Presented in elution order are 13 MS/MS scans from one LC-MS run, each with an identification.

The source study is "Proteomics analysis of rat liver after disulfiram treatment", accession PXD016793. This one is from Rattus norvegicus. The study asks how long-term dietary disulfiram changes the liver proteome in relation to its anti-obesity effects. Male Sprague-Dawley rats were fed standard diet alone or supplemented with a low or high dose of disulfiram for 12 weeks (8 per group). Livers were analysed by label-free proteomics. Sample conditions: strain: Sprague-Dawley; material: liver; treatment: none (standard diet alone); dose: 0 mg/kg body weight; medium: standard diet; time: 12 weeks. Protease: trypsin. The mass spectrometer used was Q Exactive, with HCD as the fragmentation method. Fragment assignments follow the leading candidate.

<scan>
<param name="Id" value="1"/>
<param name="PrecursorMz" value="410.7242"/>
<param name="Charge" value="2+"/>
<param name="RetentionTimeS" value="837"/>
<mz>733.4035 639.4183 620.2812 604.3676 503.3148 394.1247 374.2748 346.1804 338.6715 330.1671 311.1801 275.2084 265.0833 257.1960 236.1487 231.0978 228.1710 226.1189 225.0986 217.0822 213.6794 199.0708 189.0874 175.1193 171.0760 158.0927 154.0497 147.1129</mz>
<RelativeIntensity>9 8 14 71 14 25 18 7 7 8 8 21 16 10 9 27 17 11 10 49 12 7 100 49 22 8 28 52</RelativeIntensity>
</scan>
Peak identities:
* 147.1129 = y(1) +K
* 275.2084 = y(2) +K
* 374.2748 = y(3) +V
* 503.3148 = y(4) +E
* 604.3676 = y(5) +T
* 733.4035 = y(6) +E
* 217.0822 = b(2) +SE
* 257.1960 = y(2)-H2O
* 199.0708 = b(2)-H2O
* 189.0874 = a(2)
* 228.1710 = int. VK
* 231.0978 = int. ET
* 330.1671 = int. TEV
Likeliest peptide: SETEVKK - 0.99
Modifications: none
Cleavages seen: 6 of 6
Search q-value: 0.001
Neutral mass: 819.434 Da

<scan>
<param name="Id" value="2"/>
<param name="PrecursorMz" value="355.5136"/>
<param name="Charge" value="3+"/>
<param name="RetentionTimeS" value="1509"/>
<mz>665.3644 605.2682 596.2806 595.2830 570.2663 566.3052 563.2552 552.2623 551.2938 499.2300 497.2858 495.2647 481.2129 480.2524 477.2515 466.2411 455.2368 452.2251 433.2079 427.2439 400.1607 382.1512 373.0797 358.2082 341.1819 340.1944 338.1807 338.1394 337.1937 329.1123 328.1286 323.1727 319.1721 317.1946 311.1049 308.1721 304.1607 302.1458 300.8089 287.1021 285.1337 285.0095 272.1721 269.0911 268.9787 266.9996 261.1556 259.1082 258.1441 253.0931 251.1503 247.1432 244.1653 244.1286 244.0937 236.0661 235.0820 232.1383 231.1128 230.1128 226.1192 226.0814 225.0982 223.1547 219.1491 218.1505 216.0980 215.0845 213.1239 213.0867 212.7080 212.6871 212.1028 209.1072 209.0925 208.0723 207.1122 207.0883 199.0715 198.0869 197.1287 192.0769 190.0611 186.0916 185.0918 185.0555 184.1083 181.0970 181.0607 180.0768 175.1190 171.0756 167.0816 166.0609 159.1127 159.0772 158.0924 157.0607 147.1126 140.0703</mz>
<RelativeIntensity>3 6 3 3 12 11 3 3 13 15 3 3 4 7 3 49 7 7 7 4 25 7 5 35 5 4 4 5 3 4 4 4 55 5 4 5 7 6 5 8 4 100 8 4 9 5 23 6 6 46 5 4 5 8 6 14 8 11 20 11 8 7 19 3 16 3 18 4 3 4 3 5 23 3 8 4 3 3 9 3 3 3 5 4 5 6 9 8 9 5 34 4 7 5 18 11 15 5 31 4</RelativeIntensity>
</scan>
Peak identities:
* 147.1126 = y(1) +K
* 261.1556 = y(2) +N
* 358.2082 = y(3) +P
* 495.2647 = y(4) +H
* 566.3052 = y(5) +A
* 253.0931 = b(2) +DH
* 400.1607 = b(3) +F
* 499.2300 = b(4) +V
* 570.2663 = b(5) +A
* 244.1286 = y(2)-NH3
* 341.1819 = y(3)-NH3
* 235.0820 = b(2)-H2O
* 382.1512 = b(3)-H2O
* 225.0982 = a(2)
* 308.1721 = int. VAH
* 455.2368 = int. HFVA
Likeliest peptide: DHFVAHPNK - 0.99
Modifications: none
Cleavages seen: 7 of 8
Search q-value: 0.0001
Neutral mass: 1063.519 Da

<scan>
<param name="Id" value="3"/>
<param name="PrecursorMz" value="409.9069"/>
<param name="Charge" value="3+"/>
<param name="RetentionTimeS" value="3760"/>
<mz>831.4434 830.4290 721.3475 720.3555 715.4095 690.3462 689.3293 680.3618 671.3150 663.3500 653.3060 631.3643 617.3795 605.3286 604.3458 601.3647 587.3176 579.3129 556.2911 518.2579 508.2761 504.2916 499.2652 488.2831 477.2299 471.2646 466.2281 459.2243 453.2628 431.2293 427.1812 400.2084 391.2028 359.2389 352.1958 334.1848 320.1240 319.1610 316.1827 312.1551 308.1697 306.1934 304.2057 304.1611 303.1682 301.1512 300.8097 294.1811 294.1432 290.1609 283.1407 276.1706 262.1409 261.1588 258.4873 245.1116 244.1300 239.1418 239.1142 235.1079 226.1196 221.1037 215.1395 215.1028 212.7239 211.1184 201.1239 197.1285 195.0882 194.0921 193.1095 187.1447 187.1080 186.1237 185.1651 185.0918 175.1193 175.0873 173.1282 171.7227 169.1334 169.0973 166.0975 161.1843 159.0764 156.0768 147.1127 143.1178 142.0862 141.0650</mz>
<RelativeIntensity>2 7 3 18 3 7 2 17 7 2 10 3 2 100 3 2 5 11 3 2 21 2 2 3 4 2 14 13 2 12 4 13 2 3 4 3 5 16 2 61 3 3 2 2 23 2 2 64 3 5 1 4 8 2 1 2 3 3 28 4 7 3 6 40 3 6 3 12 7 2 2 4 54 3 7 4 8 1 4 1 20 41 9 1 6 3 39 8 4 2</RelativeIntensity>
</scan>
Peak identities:
* 175.1193 = y(1) +R
* 359.2389 = y(3) +AL
* 488.2831 = y(4) +E
* 601.3647 = y(5) +L
* 715.4095 = y(6) +N
* 830.4290 = y(7) +D
* 508.2761 = y(9)²⁺ +GK
* 471.2646 = y(4)-NH3
* 499.2652 = y(9)-H2O²⁺
* 185.1651 = a(2)
Likeliest peptide: IVGKDNLEALR - 0.90
Modifications: none
Cleavages seen: 7 of 10
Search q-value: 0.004
Neutral mass: 1226.699 Da

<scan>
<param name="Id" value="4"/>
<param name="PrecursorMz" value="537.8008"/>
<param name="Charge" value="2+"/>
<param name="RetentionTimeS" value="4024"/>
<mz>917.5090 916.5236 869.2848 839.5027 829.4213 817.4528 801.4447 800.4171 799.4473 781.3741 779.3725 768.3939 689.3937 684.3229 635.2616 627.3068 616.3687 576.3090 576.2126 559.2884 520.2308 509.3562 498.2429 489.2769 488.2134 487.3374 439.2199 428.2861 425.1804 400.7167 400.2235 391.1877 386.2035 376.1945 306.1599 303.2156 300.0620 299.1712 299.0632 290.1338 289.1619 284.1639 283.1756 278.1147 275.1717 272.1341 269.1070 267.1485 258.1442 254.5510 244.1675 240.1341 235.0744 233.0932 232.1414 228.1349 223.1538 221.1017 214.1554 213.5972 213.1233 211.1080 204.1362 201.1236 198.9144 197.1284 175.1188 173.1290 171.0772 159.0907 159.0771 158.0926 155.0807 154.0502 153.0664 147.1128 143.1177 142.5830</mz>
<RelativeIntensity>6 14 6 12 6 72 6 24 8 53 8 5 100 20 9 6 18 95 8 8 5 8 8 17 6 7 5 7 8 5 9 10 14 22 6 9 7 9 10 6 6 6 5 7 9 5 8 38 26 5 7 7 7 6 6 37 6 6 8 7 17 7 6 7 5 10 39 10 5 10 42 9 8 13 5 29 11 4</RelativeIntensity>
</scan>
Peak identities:
* 175.1188 = y(1) +R
* 289.1619 = y(2) +N
* 376.1945 = y(3) +S
* 489.2769 = y(4) +L
* 576.3090 = y(5) +S
* 689.3937 = y(6) +L
* 817.4528 = y(7) +Q
* 916.5236 = y(8) +V
* 159.0771 = b(2) +SA
* 258.1442 = b(3) +V
* 386.2035 = b(4) +Q
* 158.0926 = y(1)-NH3
* 272.1341 = y(2)-NH3
* 559.2884 = y(5)-NH3
* 799.4473 = y(7)-H2O
* 400.2235 = y(7)-H2O²⁺
* 400.7167 = y(7)-NH3²⁺
* 240.1341 = b(3)-H2O
* 173.1290 = int. LS-CO
* 201.1236 = int. LS
* 228.1349 = int. VQ
* 299.1712 = int. AVQ
Likeliest peptide: SAVQLSLSNR - 0.99
Modifications: none
Cleavages seen: 8 of 9
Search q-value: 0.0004
Neutral mass: 1073.587 Da

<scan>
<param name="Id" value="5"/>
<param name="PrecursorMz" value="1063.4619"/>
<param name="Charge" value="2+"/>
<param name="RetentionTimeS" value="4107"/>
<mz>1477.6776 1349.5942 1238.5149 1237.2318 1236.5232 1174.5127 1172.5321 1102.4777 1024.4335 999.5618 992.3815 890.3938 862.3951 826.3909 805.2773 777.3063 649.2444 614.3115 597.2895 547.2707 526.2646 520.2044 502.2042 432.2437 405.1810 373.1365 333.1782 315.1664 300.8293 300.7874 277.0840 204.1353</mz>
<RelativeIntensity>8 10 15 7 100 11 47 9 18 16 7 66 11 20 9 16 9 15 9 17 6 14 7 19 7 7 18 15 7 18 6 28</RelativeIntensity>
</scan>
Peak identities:
* 204.1353 = y(2) +GK
* 333.1782 = y(3) +E
* 432.2437 = y(4) +V
* 547.2707 = y(5) +D
* 1024.4335 = y(9)
* 1236.5232 = y(11) +PD
* 1349.5942 = y(12) +I
* 1477.6776 = y(13) +Q
* 277.0840 = b(2) +M[Oxidation]E
* 405.1810 = b(3) +K
* 520.2044 = b(4) +D
* 649.2444 = b(5) +E
* 777.3063 = b(6) +Q
* 890.3938 = b(7) +I
* 1102.4777 = b(9) +PD
* 315.1664 = y(3)-H2O
* 502.2042 = b(4)-H2O
* 826.3909 = b(7)-CH4SO
* 862.3951 = a(7)
* 373.1365 = int. DEQ
Likeliest peptide: M[Oxidation]EKDEQIPDGM[Oxidation]C[Carbamidomethyl]IDVEGK - 0.99
Modifications: oxidation on M1, oxidation on M11 and carbamidomethylation on C12
Cleavages seen: 11 of 17
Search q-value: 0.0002
Neutral mass: 2124.909 Da

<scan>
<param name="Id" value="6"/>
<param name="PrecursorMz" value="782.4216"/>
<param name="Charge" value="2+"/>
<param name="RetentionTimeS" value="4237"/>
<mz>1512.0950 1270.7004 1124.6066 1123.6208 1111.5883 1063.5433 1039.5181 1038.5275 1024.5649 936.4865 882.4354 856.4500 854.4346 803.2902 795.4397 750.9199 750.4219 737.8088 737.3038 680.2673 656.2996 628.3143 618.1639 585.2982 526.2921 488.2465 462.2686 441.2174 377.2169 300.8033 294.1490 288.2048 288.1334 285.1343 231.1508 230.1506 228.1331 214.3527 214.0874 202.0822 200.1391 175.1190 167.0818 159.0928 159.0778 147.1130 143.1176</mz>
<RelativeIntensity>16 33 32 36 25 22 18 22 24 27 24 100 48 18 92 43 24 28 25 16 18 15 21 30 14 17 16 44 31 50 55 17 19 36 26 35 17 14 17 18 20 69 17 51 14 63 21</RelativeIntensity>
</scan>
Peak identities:
* 147.1130 = y(1) +K
* 294.1490 = y(2) +M[Oxidation]
* 441.2174 = y(3) +F
* 1038.5275 = y(8)
* 1024.5649 = b(8)
* 1123.6208 = b(9) +V
* 1270.7004 = b(10) +F
* 230.1506 = y(2)-CH4SO
* 377.2169 = y(3)-CH4SO
* 1111.5883 = y(9)-CH4SO
* 750.4219 = parent-CH4SO²⁺
* 750.9199 = parent-CH4SO²⁺ isotope
Likeliest peptide: KIFHQQLEVFM[Oxidation]K - 0.90
Modifications: oxidation on M11
Cleavages seen: 5 of 11
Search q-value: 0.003
Neutral mass: 1562.829 Da

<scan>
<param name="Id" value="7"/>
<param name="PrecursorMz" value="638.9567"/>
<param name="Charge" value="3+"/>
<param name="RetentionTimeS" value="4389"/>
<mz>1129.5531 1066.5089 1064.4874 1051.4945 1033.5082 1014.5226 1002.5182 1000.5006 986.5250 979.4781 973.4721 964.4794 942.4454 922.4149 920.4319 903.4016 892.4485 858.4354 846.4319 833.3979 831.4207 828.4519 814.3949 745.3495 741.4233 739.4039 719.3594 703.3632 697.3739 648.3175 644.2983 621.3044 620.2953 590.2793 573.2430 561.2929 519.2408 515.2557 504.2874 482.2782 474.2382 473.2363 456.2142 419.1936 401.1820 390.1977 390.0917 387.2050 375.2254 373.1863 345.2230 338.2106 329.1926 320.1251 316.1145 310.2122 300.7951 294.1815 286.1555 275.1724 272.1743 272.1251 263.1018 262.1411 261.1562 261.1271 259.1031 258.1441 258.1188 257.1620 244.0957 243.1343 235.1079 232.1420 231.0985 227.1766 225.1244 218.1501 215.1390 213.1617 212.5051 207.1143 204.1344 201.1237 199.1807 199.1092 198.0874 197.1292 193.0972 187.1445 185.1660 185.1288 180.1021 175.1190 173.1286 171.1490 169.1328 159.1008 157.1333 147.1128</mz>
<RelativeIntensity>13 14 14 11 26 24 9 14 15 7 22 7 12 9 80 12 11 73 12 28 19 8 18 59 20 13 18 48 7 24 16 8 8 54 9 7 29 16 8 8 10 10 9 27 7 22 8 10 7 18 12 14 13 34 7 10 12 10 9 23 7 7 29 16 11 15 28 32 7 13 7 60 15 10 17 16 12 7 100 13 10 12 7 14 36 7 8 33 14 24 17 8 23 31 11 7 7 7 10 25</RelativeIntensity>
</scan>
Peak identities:
* 147.1128 = y(1) +K
* 275.1724 = y(2) +Q
* 390.1977 = y(3) +D
* 519.2408 = y(4) +E
* 590.2793 = y(5) +A
* 703.3632 = y(6) +L
* 831.4207 = y(7) +Q
* 1051.4945 = y(9) +GY
* 227.1766 = b(2) +II
* 387.2050 = b(3) +C[Carbamidomethyl]
* 474.2382 = b(4) +S
* 257.1620 = y(2)-H2O
* 258.1441 = y(2)-NH3
* 814.3949 = y(7)-NH3
* 1033.5082 = y(9)-H2O
* 199.1807 = a(2)
* 316.1145 = int. AED
Likeliest peptide: IIC[Carbamidomethyl]SC[Carbamidomethyl]TEGYQLAEDQK - 0.99
Modifications: carbamidomethylation on C3 and carbamidomethylation on C5
Cleavages seen: 11 of 15
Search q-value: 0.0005
Neutral mass: 1913.848 Da

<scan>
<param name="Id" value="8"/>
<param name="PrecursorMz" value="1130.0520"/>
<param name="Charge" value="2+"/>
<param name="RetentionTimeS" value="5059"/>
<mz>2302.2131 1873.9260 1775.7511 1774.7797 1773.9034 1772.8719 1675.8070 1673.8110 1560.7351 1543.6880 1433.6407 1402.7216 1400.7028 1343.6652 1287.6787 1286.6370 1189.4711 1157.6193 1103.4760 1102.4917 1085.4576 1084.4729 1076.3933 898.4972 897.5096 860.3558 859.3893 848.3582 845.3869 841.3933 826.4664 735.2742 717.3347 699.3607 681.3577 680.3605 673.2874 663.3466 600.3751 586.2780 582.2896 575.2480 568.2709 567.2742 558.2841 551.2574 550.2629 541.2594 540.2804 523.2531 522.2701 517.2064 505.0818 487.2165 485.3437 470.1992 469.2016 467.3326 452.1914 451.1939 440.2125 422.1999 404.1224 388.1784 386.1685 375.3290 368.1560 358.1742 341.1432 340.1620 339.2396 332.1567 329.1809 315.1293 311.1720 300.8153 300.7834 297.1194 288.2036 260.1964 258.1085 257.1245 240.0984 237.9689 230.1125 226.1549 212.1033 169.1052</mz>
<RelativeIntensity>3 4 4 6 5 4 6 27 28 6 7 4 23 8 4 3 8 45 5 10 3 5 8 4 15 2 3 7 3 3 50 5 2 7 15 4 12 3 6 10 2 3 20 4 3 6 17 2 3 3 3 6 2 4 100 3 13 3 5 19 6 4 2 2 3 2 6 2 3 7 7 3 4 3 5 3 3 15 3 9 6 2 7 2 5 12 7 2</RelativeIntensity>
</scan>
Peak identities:
* 260.1964 = y(2) +LK
* 485.3437 = y(4) +PK
* 600.3751 = y(5) +D
* 826.4664 = y(7) +PE
* 897.5096 = y(8) +A
* 1157.6193 = y(10) +PY
* 1286.6370 = y(11) +E
* 1343.6652 = y(12) +G
* 1400.7028 = y(13) +G
* 1560.7351 = y(14) +C[Carbamidomethyl]
* 1673.8110 = y(15) +L
* 1772.8719 = y(16) +V
* 1873.9260 = y(17) +T
* 258.1085 = b(2) +EQ
* 315.1293 = b(3) +G
* 386.1685 = b(4) +A
* 487.2165 = b(5) +T
* 586.2780 = b(6) +V
* 699.3607 = b(7) +L
* 859.3893 = b(8) +C[Carbamidomethyl]
* 1102.4917 = b(11) +GGE
* 1433.6407 = b(14) +PYA
* 1774.7797 = b(17) +PED
* 467.3326 = y(4)-H2O
* 663.3466 = y(12)-H2O²⁺
* 1543.6880 = y(14)-NH3
* 240.0984 = b(2)-H2O
* 297.1194 = b(3)-H2O
* 368.1560 = b(4)-H2O
* 469.2016 = b(5)-H2O
* 568.2709 = b(6)-H2O
* 681.3577 = b(7)-H2O
* 841.3933 = b(8)-H2O
* 1084.4729 = b(11)-H2O
* 1085.4576 = b(11)-NH3
* 230.1125 = a(2)
* 358.1742 = a(4)
* 558.2841 = a(6)
* 226.1549 = int. PK
* 257.1245 = int. QGA
* 329.1809 = int. GATV
* 339.2396 = int. PKL
* 341.1432 = int. GGEP
* 404.1224 = int. C[Carbamidomethyl]GGE
* 567.2742 = int. PEDPK
* 680.3605 = int. PEDPKL
Likeliest peptide: EQGATVLC[Carbamidomethyl]GGEPYAPEDPKLK - 0.99
Modifications: carbamidomethylation on C8
Cleavages seen: 15 of 20
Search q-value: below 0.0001
Neutral mass: 2258.089 Da

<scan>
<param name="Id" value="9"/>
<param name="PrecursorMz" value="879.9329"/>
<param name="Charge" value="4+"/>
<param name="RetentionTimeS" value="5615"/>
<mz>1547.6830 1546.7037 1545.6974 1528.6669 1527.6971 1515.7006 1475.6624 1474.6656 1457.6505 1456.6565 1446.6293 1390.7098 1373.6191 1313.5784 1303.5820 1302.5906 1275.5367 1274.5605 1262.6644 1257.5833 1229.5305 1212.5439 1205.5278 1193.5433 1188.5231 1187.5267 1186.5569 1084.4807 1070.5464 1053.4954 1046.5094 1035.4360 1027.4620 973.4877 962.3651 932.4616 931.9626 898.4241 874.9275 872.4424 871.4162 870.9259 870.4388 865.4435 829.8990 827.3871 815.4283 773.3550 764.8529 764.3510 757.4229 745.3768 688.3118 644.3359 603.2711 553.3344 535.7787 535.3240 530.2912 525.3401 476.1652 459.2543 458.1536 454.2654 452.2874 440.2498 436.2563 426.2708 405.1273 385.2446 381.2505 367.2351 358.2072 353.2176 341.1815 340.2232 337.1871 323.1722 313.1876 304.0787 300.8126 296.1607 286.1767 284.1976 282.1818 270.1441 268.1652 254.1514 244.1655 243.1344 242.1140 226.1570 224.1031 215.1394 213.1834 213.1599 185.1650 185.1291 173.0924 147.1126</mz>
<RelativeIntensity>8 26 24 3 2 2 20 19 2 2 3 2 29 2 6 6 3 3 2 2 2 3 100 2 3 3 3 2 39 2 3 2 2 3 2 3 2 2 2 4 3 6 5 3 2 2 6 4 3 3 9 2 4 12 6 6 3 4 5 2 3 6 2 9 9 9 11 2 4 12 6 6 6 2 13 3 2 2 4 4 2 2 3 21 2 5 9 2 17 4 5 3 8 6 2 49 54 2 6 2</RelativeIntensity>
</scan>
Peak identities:
* 147.1126 = y(1) +K
* 1390.7098 = y(12)
* 745.3768 = y(13)²⁺ +V
* 530.2912 = y(14)³⁺ +V
* 874.9275 = y(15)²⁺ +C[Carbamidomethyl]
* 931.9626 = y(16)²⁺ +N
* 243.1344 = b(2) +IE
* 827.3871 = b(8)
* 898.4241 = b(9) +A
* 1027.4620 = b(10) +E
* 1084.4807 = b(11) +G
* 1212.5439 = b(12) +Q
* 1313.5784 = b(13) +T
* 1515.7006 = b(29)-NH3²⁺
* 215.1394 = a(2)
* 932.4616 = y(16)²⁺ isotope
Likeliest peptide: IESSSSHVAEGQTLDLNC[Carbamidomethyl]VVQGQAHAQVTWHK - 0.90
Modifications: carbamidomethylation on C18
Cleavages seen: 13 of 31
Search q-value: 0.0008
Neutral mass: 3515.702 Da

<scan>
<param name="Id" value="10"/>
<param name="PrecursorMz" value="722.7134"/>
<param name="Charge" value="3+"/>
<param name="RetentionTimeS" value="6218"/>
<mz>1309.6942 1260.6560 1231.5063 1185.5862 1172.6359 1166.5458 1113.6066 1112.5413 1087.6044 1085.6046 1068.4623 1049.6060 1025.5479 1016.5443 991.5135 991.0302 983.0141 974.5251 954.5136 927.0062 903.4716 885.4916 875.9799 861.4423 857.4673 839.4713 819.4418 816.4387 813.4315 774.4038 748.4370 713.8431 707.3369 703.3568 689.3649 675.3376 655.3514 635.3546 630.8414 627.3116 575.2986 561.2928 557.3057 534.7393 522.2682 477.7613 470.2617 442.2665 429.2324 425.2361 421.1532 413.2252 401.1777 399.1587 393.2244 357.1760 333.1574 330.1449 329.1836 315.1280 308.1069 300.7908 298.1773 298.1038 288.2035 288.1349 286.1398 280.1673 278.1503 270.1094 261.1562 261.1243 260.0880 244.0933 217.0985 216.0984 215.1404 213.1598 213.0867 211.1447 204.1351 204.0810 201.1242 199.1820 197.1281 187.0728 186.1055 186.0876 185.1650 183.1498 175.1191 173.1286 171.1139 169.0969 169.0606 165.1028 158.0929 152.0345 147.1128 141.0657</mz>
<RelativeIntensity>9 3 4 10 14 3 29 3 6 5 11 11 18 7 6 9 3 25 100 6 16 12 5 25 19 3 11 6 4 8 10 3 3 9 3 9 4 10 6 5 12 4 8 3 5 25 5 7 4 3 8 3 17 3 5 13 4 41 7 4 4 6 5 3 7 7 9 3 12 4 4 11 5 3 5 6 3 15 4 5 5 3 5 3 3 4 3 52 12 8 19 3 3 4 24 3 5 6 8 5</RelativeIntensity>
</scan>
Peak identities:
* 175.1191 = y(1) +R
* 393.2244 = y(3) +FA
* 522.2682 = y(4) +E
* 635.3546 = y(5) +I
* 748.4370 = y(6) +L
* 885.4916 = y(7) +H
* 1085.6046 = y(9) +TV
* 1172.6359 = y(10) +S
* 1309.6942 = y(11) +H
* 655.3514 = y(11)²⁺
* 819.4418 = y(14)²⁺ +SQL
* 875.9799 = y(15)²⁺ +I
* 991.0302 = y(17)²⁺ +ET
* 186.0876 = b(2) +GQ
* 315.1280 = b(3) +E
* 169.0606 = b(2)-NH3
* 298.1038 = b(3)-NH3
* 399.1587 = b(4)-NH3
* 158.0929 = a(2)
* 329.1836 = int. ISQ
* 442.2665 = int. ISQL
Likeliest peptide: GQETISQLHSTVHLIEFAR - 0.99
Modifications: none
Cleavages seen: 13 of 18
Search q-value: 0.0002
Neutral mass: 2165.118 Da

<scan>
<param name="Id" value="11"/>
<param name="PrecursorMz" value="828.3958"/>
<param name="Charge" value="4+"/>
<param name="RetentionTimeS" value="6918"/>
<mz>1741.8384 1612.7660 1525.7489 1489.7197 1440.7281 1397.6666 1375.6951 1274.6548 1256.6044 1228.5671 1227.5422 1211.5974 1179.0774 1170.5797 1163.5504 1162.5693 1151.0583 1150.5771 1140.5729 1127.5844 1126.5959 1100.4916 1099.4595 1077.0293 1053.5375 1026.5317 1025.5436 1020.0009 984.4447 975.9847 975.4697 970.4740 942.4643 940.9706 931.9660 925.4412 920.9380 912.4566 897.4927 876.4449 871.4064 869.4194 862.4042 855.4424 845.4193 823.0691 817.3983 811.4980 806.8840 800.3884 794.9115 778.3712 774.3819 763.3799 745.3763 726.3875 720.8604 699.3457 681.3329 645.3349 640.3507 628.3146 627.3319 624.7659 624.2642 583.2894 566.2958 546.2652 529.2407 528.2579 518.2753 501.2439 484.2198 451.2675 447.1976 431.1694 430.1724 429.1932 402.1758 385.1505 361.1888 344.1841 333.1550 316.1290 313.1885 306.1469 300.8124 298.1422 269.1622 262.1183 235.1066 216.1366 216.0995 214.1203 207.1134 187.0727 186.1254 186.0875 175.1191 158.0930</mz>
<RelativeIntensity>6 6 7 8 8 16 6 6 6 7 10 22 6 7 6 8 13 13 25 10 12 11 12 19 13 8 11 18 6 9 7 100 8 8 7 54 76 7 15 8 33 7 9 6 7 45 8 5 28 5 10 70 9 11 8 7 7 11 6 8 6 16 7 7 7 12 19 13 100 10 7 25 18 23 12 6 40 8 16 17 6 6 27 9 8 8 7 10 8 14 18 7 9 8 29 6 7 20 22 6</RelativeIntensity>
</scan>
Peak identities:
* 175.1191 = y(1) +R
* 640.3507 = y(5)
* 214.1203 = y(5)³⁺
* 897.4927 = y(8) +GSI
* 1025.5436 = y(9) +Q
* 1126.5959 = y(10) +T
* 1489.7197 = y(13) +ESF
* 745.3763 = y(13)²⁺
* 794.9115 = y(14)²⁺ +V
* 876.4449 = y(15)²⁺ +Y
* 975.9847 = y(17)²⁺ +AQ
* 235.1066 = b(2) +AY
* 306.1469 = b(3) +A
* 1100.4916 = b(10)
* 624.2642 = b(11)²⁺ +M[Oxidation]
* 158.0930 = y(1)-NH3
* 931.9660 = y(16)-NH3²⁺
* 1227.5422 = b(22)-NH3²⁺
* 207.1134 = a(2)
* 624.7659 = b(11)²⁺ isotope
Likeliest peptide: AYAANSHQEQM[Oxidation]LAQYVESFTQGSIEAHKR - 0.90
Modifications: oxidation on M11
Cleavages seen: 13 of 28
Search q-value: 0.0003
Neutral mass: 3309.554 Da

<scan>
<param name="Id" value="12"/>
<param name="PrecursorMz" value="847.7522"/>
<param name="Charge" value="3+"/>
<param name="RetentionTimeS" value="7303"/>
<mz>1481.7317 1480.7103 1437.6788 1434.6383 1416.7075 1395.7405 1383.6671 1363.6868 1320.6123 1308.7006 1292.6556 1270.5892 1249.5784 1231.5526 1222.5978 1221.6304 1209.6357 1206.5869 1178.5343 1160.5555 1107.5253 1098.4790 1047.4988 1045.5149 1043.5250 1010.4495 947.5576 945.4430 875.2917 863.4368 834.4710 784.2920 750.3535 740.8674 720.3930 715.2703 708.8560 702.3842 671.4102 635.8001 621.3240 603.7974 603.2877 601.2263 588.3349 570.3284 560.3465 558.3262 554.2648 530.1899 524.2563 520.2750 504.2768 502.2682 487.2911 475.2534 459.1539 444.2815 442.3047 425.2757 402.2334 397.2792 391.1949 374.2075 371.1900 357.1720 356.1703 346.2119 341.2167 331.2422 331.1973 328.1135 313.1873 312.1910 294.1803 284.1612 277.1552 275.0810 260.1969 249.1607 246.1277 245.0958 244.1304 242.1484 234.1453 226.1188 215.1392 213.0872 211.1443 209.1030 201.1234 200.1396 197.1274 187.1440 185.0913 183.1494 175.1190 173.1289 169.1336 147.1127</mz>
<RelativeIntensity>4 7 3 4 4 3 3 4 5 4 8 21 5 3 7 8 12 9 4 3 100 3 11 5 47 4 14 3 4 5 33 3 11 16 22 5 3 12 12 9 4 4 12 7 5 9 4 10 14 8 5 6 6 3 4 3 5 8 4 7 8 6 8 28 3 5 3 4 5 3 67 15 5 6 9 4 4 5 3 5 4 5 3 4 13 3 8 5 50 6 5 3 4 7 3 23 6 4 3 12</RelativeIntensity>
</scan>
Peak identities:
* 147.1127 = y(1) +K
* 234.1453 = y(2) +S
* 331.1973 = y(3) +P
* 444.2815 = y(4) +I
* 558.3262 = y(5) +N
* 671.4102 = y(6) +L
* 834.4710 = y(7) +Y
* 947.5576 = y(8) +I
* 1221.6304 = y(10) +NC[Carbamidomethyl]
* 1292.6556 = y(11) +A
* 520.2750 = b(4)
* 621.3240 = b(5) +T
* 720.3930 = b(6) +V
* 1047.4988 = b(9) +PDD
* 524.2563 = b(9)²⁺
* 1178.5343 = b(10) +M
* 1249.5784 = b(11) +A
* 1320.6123 = b(12) +A
* 313.1873 = y(3)-H2O
* 502.2682 = b(4)-H2O
* 702.3842 = b(6)-H2O
* 1231.5526 = b(11)-H2O
* 328.1135 = int. PDD
* 341.2167 = int. LNI
* 391.1949 = int. YLN
* 442.3047 = int. KLTV
* 459.1539 = int. PDDM
* 530.1899 = int. PDDMA
* 601.2263 = int. PDDMAA
Likeliest peptide: YDKLTVPDDMAANC[Carbamidomethyl]IYLNIPSK - 0.99
Modifications: carbamidomethylation on C14
Cleavages seen: 15 of 21
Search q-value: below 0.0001
Neutral mass: 2540.235 Da
Another precursor seems to contribute: LTPLYPM[Oxidation]LFGGGQER, charge 2, m/z 847.93; its peaks: y(1) 175.1190, b(2) 215.1392, b(3) 312.1910, b(4) 425.2757, b(5) 588.3349, y(6) 603.2877, y(7) 750.3535, y(8) 863.4368, y(10) 1107.5253, y(11) 1270.5892, y(12) 1383.6671

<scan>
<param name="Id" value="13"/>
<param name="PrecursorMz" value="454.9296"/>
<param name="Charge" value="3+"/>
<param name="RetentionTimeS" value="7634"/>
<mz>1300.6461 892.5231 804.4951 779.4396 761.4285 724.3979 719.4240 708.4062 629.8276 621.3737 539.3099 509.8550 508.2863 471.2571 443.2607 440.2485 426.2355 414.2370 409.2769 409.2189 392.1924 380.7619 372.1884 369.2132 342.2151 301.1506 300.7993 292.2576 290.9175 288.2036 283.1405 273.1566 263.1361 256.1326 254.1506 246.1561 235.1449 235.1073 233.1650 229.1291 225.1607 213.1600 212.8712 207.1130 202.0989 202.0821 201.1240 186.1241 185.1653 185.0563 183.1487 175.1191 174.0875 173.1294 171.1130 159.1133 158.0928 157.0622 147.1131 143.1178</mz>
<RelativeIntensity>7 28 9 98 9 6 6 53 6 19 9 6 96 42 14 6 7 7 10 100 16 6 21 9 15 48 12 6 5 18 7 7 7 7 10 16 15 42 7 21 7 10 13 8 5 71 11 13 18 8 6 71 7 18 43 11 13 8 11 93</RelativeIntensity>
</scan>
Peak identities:
* 175.1191 = y(1) +R
* 246.1561 = y(2) +A
* 409.2189 = y(3) +Y
* 508.2863 = y(4) +V
* 621.3737 = y(5) +L
* 708.4062 = y(6) +S
* 779.4396 = y(7) +A
* 892.5231 = y(8) +I
* 171.1130 = b(2) +AV
* 372.1884 = b(4) +SN
* 471.2571 = b(5) +V
* 158.0928 = y(1)-NH3
* 229.1291 = y(2)-NH3
* 392.1924 = y(3)-NH3
* 761.4285 = y(7)-H2O
* 724.3979 = b(8)-H2O
* 143.1178 = a(2)
* 443.2607 = a(5)
* 173.1294 = int. SL-CO
* 174.0875 = int. SN-CO
* 185.1653 = int. VI-CO
* 201.1240 = int. SL
* 202.0821 = int. SN
* 207.1130 = int. YA-CO
* 213.1600 = int. VI
* 235.1073 = int. YA
* 283.1405 = int. VSN-H2O
* 301.1506 = int. VSN
* 414.2370 = int. SNVI
Likeliest peptide: AVSNVIASLVYAR - 0.99
Modifications: none
Cleavages seen: 10 of 12
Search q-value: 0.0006
Neutral mass: 1361.767 Da